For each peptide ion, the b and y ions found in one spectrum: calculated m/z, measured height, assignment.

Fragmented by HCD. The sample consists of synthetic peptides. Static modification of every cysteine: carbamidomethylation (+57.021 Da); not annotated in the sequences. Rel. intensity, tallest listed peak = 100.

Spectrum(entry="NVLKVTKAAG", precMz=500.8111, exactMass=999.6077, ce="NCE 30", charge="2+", mz=[147.076,214.119,218.114,327.203,337.713,346.208,394.255,427.777,443.790,447.256,455.298,463.295,546.325,554.366,655.414,674.420,783.509,787.504,854.546], h=[20,100,10,27,9,11,41,17,13,22,3,23,45,13,9,58,8,73,8], label=["y2","b2","y3","b3","y7(2+)","y4","y8(2+)","b8(2+)","y9(2+)","y5","b4","b9(2+)","y6","b5","b6","y7","b7","y8","b8"])

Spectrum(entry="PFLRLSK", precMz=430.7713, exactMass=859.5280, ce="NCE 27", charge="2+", mz=[147.113,234.145,245.128,257.660,314.202,347.229,357.719,358.213,382.245,503.330,514.314,616.414,627.398,714.430,763.482], h=[12,7,23,1,2,3,7,4,7,9,6,83,6,17,100], label=["y1","y2","b2","b4(2+)","b5(2+)","y3","b6(2+)","b3","y6(2+)","y4","b4","y5","b5","b6","y6"])

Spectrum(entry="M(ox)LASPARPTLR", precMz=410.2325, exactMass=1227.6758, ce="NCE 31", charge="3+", mz=[175.119,243.655,261.127,288.203,321.706,332.164,357.224,405.751,449.267,484.785,486.303,541.327], h=[21,2,5,1,1,2,4,33,39,100,18,26], label=["y1","y4(2+)","b2","y2","y5(2+)","b3","y6(2+)","y7(2+)","y8(2+)","y9(2+)","y4","y10(2+)"])

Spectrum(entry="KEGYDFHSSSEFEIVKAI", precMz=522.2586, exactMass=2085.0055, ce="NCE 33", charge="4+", mz=[132.102,203.139,258.145,272.197,331.234,430.302,439.196,478.230,482.712,526.228,543.386,569.744,593.257,634.265,672.429,707.799,740.325,772.320,819.497,828.862,877.384,964.416,1267.523], h=[33,7,5,16,68,74,14,2,18,16,42,26,14,100,21,33,7,23,4,5,9,4,4], label=["y1","y2","b2","y5(2+)","y3","y4","b7(2+)","b4","b8(2+)","b9(2+)","y5","b10(2+)","b5","b11(2+)","y6","b12(2+)","b6","b13(2+)","y7","b14(2+)","b7","b8","b11"])

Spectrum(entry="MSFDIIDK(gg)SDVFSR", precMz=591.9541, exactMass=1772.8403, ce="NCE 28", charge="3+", mz=[175.119,219.080,262.151,409.219,476.746,481.175,508.288,534.259,590.801,594.259,623.315,647.344,704.857,707.343,710.347,778.391,821.907,952.485,1067.512,1180.596,1293.680,1408.707], h=[9,51,20,60,31,34,43,37,56,20,46,34,42,3,93,77,100,19,77,41,4,5], label=["y1","b2","y2","y3","y7(2+)","b4","y4","y8(2+)","y9(2+)","b5","y5","y10(2+)","y11(2+)","b6","y6","y12(2+)","y13(2+)","y7","y8","y9","y10","y11"])

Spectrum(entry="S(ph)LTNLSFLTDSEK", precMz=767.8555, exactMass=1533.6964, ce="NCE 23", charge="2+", mz=[147.113,276.155,281.090,363.187,382.137,478.214,496.180,579.262,609.264,627.814,692.346,696.296,839.415,843.365,926.447,956.449,1039.531,1153.573,1254.621], h=[5,2,12,8,18,11,11,29,44,16,28,4,35,2,100,2,34,35,21], label=["y1","y2","b2","y3","b3","y4","b4","y5","b5","y11(2+)","y6","b6","y7","b7","y8","b8","y9","y10","y11"])

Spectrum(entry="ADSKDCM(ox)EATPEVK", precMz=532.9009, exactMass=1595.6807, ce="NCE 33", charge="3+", mz=[147.113,187.071,236.642,246.181,274.103,287.166,339.132,375.224,412.649,460.723,472.277,477.171,512.689,517.225,540.739,563.213,573.324,598.252,644.361,662.300,676.261,677.256,705.816,763.329,773.404,824.291,920.439,953.334,1024.371,1080.470,1125.419,1195.497], h=[29,56,9,66,3,3,4,6,6,1,100,12,2,7,3,2,58,2,42,15,1,16,78,41,29,7,3,8,2,5,1,10], label=["y1","b2","y4(2+)","y2","b3","y5(2+)","b6(2+)","y3","b7(2+)","y8(2+)","y4","b8(2+)","b9(2+)","b5","y9(2+)","b10(2+)","y5","y10(2+)","y6","y11(2+)","b12(2+)","b6","y12(2+)","y13(2+)","y7","b7","y8","b8","b9","y9","b10","y10"])

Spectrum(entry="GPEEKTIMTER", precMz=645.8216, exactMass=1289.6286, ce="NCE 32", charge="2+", mz=[155.081,175.119,284.124,405.209,413.167,504.263,536.250,541.262,568.784,617.311,642.309,649.334,750.381,755.393,878.476,1007.519,1136.562], h=[39,38,28,13,20,8,26,8,5,23,11,30,100,4,51,43,24], label=["b2","y1","b3","y3","b4","y8(2+)","y4","b5","y9(2+)","y10(2+)","b6","y5","y6","b7","y7","y8","y9"])

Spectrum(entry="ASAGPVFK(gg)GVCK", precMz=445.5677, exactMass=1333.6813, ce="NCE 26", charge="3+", mz=[147.113,159.076,230.114,287.135,307.143,353.189,384.188,406.212,426.723,436.735,463.233,465.246,476.258,483.256,524.784,553.295,588.813,630.325,632.329,705.371,852.440,951.508,1048.561,1105.582], h=[13,41,1,6,26,9,2,6,18,2,63,11,3,6,100,93,83,4,58,35,58,11,4,3], label=["y1","b2","b3","b4","y2","y5(2+)","b5","y3","y6(2+)","b8(2+)","y4","b9(2+)","y7(2+)","b6","y8(2+)","y9(2+)","y10(2+)","b7","y11(2+)","y5","y6","y7","y8","y9"])